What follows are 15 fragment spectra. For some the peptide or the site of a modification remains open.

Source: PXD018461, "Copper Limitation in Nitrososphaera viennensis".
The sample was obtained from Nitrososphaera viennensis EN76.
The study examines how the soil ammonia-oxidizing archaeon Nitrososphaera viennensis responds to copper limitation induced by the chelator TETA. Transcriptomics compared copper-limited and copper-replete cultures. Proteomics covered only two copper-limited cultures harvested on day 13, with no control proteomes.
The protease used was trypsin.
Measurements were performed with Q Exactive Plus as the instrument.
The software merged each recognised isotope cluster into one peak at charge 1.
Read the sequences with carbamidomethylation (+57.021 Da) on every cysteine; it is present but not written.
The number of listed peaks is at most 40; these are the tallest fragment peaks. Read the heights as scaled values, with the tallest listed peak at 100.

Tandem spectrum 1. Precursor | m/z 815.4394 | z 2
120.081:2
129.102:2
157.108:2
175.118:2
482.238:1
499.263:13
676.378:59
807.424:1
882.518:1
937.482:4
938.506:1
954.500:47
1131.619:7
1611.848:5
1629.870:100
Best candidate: RNLDAVGLDPSFLGR
Assignment confidence: 0.60
Assigned peaks: 120.081 Imm-F | 157.108 y1-H2O+ | 175.118 y1+ | 482.238 b4-NH3+ | 499.263 b4+ | 676.378 y6+ | 937.482 b9-NH3+ | 954.500 b9+ | 1131.619 y11+ | 1629.870 precursor+

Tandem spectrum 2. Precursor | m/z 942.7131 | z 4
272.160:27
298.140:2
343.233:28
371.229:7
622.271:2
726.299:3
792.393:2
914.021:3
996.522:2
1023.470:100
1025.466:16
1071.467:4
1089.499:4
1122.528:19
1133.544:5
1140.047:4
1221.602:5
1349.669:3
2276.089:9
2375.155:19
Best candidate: LSAVPEAEQCGWLKDKYGLSWQVVPTVMGEMMK
Assignment confidence: 0.60
Assigned peaks: 272.160 b3+ | 298.140 int PEA | 343.233 a4+ | 371.229 b4+ | 726.299 y6+ | 1023.470 y9+ | 1122.528 y10+ | 1221.602 y11+ | 1349.669 y12+

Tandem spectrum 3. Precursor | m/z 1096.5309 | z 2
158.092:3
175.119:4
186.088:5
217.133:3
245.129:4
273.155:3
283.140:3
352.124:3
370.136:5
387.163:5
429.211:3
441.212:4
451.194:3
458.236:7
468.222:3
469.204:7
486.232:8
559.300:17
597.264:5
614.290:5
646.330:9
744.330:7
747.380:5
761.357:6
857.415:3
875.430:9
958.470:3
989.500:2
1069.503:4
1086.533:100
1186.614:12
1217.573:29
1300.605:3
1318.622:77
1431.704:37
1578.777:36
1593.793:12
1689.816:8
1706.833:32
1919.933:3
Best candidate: NASGGVQFITMPNQTSPWTR
Assignment confidence: 0.99
Assigned peaks: 158.092 a2+ | 175.119 y1+ | 186.088 b2+ | 370.136 b5-NH3+ | 387.163 b5+ | 441.212 int PNQT | 458.236 a6+ | 468.222 b6-H2O+ | 469.204 b6-NH3+ | 486.232 b6+ | 559.300 y4+ | 597.264 b7-NH3+ | 614.290 b7+ | 646.330 y5+ | 744.330 b8-NH3+ | 747.380 y6+ | 761.357 b8+ | 857.415 b9-NH3+ | 875.430 y7+ | 958.470 b10-NH3+ | 1069.503 y9-NH3+ | 1086.533 y9+ | 1217.573 y10+ | 1300.605 b13-NH3+ | 1318.622 y11+ | 1431.704 y12+ | 1578.777 y13+ | 1689.816 y14-NH3+ | 1706.833 y14+ | 1919.933 y17+

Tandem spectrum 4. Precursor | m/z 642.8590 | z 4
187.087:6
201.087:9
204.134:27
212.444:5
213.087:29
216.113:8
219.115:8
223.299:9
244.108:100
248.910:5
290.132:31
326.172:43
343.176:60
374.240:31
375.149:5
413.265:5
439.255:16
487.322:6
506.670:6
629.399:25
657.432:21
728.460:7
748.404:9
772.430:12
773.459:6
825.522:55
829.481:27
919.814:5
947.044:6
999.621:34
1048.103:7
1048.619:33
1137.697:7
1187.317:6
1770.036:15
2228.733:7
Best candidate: VGWMPDLLLGHNVHGATIGIIGLGK
Assignment confidence: 0.90
Assigned peaks: 204.134 y2+ | 326.172 int PDL | 343.176 b3+ | 374.240 y4+ | 375.149 int GWM | 439.255 int PDLL | 487.322 y5+ | 657.432 y7+ | 772.430 y16++ | 999.621 y11+ | 1048.103 y21++ | 1770.036 y18+

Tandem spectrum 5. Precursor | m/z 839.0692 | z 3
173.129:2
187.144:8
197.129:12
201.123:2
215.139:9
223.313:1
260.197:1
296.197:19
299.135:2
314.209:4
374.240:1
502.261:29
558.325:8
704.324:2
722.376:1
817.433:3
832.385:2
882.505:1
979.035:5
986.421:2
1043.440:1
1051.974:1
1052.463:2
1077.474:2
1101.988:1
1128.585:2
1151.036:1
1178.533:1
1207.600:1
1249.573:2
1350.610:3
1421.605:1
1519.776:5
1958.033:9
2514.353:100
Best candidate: LTVVNDDSAIHTATSGTGASDPNSGK
Assignment confidence: 0.90
Assigned peaks: 187.144 a2+ | 197.129 b2-H2O+ | 215.139 b2+ | 296.197 b3-H2O+ | 299.135 int PNS | 314.209 b3+ | 502.261 y5+ | 704.324 y7+ | 832.385 y9+ | 986.421 y21-NH3++ | 1043.440 y22-NH3++ | 1051.974 y22++ | 1077.474 y12+ | 1151.036 y24++ | 1178.533 y13+ | 1249.573 y14+ | 1350.610 y15+

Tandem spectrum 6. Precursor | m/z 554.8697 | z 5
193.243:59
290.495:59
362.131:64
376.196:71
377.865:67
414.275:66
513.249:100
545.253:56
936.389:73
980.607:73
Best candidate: KTAIFQGGEDRHGEMAVADMIHNSR
Assignment confidence: 0.60
Assigned peaks: 376.196 y3+ | 414.275 b4+ | 513.249 y4+

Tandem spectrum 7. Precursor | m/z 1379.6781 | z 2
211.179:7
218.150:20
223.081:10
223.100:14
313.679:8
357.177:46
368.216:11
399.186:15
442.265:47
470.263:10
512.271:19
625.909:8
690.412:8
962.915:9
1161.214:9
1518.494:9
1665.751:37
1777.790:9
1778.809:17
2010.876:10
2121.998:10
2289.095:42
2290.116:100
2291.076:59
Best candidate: GLEGLPATELLYYEDESIREFDAK
Assignment confidence: 0.60
Assigned peaks: 218.150 y2+ | 357.177 b4+ | 399.186 int PATE | 442.265 a5+ | 470.263 b5+ | 512.271 int PATEL | 2289.095 y19+ | 2290.116 y19+ isotope

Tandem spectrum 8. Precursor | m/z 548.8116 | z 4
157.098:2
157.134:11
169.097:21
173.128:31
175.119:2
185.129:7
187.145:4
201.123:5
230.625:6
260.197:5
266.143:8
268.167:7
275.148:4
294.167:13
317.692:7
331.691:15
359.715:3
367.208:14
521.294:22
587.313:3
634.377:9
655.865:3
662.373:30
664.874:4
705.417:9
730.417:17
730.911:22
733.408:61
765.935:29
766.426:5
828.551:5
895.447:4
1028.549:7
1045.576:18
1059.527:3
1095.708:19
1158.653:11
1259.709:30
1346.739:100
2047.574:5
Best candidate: RHPSAIALSTITLDRITNGR
Assignment confidence: 0.90
Assigned peaks: 157.134 int AI-CO | 173.128 int LS-CO | 175.119 y1+ | 185.129 int AI | 201.123 int LS | 230.625 b4-H2O++ | 266.143 b5-H2O++ | 275.148 b5++ | 294.167 b2+ | 331.691 b6++ | 367.208 b7++ | 634.377 a6+ | 662.373 b6+ | 664.874 y12-H2O++ | 705.417 a7+ | 730.417 y13++ | 733.408 b7+ | 765.935 y14++ | 1028.549 y9-NH3+ | 1045.576 y9+ | 1158.653 y10+ | 1259.709 y11+ | 1346.739 y12+

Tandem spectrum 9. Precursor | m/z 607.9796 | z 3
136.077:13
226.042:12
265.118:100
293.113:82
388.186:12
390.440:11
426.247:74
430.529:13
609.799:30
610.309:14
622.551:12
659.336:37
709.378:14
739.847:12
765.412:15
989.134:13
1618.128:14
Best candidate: EYIVVHDDPTRPQPR
Assignment confidence: 0.90
Assigned peaks: 136.077 Imm-Y | 265.118 a2+ | 293.113 b2+ | 388.186 b3-H2O+ | 426.247 y7++ | 609.799 y10++ | 659.336 y11++ | 765.412 y13++

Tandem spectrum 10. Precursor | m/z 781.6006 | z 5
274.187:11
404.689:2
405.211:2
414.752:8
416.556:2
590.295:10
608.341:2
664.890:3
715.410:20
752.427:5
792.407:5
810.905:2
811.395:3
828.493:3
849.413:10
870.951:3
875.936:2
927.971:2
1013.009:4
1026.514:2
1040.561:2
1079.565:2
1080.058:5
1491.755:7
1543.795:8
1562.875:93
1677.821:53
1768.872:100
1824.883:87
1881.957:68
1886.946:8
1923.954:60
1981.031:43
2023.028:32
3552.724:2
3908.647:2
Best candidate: ALDSPHVGHVVREADNAIVVFGEGGDRYDIPKSEVR
Assignment confidence: 0.90
Assigned peaks: 274.187 y2+ | 414.752 y7++ | 590.295 b17+++ | 715.410 y6+ | 792.407 b15++ | 810.905 y14++ | 828.493 y7+ | 849.413 b16++ | 875.936 b17-H2O++ | 1040.561 b20++ | 1491.755 y13+ | 1677.821 y15+ | 1768.872 b17+ | 1824.883 y16+ | 1881.957 b18+ | 1923.954 y17+ | 1981.031 b19+ | 2023.028 y18+

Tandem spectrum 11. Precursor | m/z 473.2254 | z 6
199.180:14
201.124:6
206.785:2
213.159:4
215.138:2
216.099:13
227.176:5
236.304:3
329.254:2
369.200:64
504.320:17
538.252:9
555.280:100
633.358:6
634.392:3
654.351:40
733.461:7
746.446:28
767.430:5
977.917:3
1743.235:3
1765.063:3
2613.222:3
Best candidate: SQDEEHIGHVMKEMDGMIIVWGHR
Assignment confidence: 0.90
Assigned peaks: 199.180 int II-CO | 213.159 int IV | 216.099 b2+ | 227.176 int II | 369.200 y3+ | 538.252 y4-NH3+ | 555.280 y4+ | 654.351 y5+ | 767.430 y6+ | 977.917 b17++

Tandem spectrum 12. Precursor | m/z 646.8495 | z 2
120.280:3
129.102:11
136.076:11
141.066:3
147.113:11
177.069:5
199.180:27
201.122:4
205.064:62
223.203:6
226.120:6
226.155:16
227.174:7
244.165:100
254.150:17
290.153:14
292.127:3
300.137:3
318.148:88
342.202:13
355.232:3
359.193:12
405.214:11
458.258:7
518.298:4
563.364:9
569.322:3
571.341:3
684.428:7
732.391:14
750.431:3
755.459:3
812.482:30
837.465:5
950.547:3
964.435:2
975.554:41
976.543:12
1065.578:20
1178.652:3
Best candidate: M[+15.9949]GLYGALIVDPK
Assignment confidence: 0.99
Assigned peaks: 129.102 y1-H2O+ | 136.076 Imm-Y | 141.066 b2-CH4SO+ | 147.113 y1+ | 177.069 a2+ | 199.180 int LI-CO | 205.064 b2+ | 226.155 y2-H2O+ | 227.174 int LI | 244.165 y2+ | 254.150 b3-CH4SO+ | 290.153 a3+ | 292.127 int YGA | 300.137 b3-H2O+ | 318.148 b3+ | 355.232 int GALI | 359.193 y3+ | 405.214 int LYGA | 458.258 y4+ | 571.341 y5+ | 684.428 y6+ | 755.459 y7+ | 812.482 y8+ | 975.554 y9+

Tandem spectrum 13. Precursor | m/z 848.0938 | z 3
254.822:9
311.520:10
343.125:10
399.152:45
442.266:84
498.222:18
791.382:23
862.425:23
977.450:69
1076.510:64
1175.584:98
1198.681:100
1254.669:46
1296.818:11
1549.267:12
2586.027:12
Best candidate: [+42.0106]-ADNNNTKKPQTIVVDATNCIAGR
Assignment confidence: 0.90
Assigned peaks: 343.125 b3+ | 442.266 int QTIV | 791.382 y7+ | 862.425 y8+ | 977.450 y9+ | 1076.510 y10+ | 1175.584 y11+

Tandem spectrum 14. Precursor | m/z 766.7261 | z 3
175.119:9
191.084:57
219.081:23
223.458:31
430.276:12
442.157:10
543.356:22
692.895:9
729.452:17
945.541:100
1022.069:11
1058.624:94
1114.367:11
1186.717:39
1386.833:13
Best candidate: MSSDDAAAYTVKLSESVLAAIR
Assignment confidence: 0.90
Assigned peaks: 175.119 y1+ | 191.084 a2+ | 219.081 b2+ | 430.276 y4+ | 543.356 y5+ | 729.452 y7+ | 945.541 y9+ | 1058.624 y10+ | 1186.717 y11+ | 1386.833 y13+

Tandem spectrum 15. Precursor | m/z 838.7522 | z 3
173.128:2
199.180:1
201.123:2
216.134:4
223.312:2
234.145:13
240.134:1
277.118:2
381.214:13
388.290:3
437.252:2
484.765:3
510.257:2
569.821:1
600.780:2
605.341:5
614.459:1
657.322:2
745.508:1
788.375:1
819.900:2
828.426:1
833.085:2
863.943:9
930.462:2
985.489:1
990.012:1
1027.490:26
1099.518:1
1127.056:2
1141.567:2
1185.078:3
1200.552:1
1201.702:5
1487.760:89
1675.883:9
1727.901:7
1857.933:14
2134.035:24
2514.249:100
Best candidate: RLRPTQSELGAYDPAAMFEFSK
Assignment confidence: 0.90
Assigned peaks: 216.134 y2-H2O+ | 234.145 y2+ | 240.134 int PAA | 277.118 int FE | 381.214 y3+ | 484.765 b8++ | 510.257 y4+ | 569.821 b10++ | 605.341 b11++ | 657.322 y5+ | 788.375 y6+ | 819.900 b15-NH3++ | 828.426 b15++ | 833.085 precursor-NH3+++ | 863.943 b16++ | 1027.490 y9+ | 1487.760 b13+ | 1857.933 b17+ | 2134.035 b19+ | 2514.249 precursor+